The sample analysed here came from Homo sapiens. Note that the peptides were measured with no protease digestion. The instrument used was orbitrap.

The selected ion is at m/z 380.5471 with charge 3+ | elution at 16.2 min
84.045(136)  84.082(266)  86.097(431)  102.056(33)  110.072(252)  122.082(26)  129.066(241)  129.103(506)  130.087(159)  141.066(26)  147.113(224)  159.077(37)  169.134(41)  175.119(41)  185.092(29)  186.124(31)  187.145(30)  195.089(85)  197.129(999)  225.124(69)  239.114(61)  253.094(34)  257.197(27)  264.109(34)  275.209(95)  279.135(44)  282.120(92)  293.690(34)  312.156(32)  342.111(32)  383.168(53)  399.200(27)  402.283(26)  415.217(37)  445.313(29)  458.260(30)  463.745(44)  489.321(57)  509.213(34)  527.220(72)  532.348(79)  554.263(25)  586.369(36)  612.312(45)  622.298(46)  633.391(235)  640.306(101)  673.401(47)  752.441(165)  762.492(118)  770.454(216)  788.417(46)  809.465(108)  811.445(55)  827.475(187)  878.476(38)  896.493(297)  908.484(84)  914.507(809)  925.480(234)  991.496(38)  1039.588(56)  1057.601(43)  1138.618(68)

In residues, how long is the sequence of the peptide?
A total of 10 residues.

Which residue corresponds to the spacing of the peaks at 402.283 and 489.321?
Here the gap is 87.038, a match for serine (S) with its residue mass of 87.032.

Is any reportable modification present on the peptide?
No, none.

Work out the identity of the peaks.
- 147.113: y1
- 402.283: y3
- 489.321: y4
- 586.369: y5
- 293.690: y5^2+
- 673.401: y6
- 788.417: y7
- 925.480: y8
- 554.263: b5
- 129.103: y1-H2O
- 130.087: y1-NH3
- 197.129: b2-H2O
- 187.145: a2
- 84.082: imm K-NH3
- 86.097: imm L/I
- 110.072: imm H

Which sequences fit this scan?
LTHDSPSVRK [90%]